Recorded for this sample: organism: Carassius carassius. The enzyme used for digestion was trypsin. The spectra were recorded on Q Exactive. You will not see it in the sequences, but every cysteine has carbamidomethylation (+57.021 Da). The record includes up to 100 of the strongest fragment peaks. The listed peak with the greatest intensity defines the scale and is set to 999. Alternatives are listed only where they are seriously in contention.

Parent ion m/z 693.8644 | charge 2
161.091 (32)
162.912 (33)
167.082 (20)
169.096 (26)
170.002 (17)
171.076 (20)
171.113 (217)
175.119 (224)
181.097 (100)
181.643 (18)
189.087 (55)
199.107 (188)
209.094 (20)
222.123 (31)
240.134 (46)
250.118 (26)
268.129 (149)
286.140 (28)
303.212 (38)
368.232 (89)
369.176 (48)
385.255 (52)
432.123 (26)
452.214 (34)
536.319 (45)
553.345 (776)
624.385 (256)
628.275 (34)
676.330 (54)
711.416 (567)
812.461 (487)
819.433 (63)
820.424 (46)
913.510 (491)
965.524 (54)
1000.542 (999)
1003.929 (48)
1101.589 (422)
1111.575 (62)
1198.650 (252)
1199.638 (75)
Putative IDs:
1. STPTSTTSAPAPLR (very high)
Formula: C58H99N17O22 | Calculated monoisotopic mass: 1385.7151 Da | Intensity explained: 89% | Neutral mass: 1385.714 Da
Fragment ions: 1000.542 [y10]; 553.345 [y5]; 711.416 [y7]; 913.510 [y9]; 812.461 [y8]; 1101.589 [y11]; 624.385 [y6]; 1198.650 [y12]; 175.119 [y1]; 171.113 [internal TP-CO]; 199.107 [internal TP]; 268.129 [b3-H2O]; 181.097 [internal TP-H2O]; 368.232 [y3-NH3]; 189.087 [b2]; 385.255 [y3]; 369.176 [b4-H2O]; 240.134 [internal APA]; 536.319 [y5-NH3]; 161.091 [a2]; 286.140 [b3]; 169.096 [internal AP]; 171.076 [b2-H2O]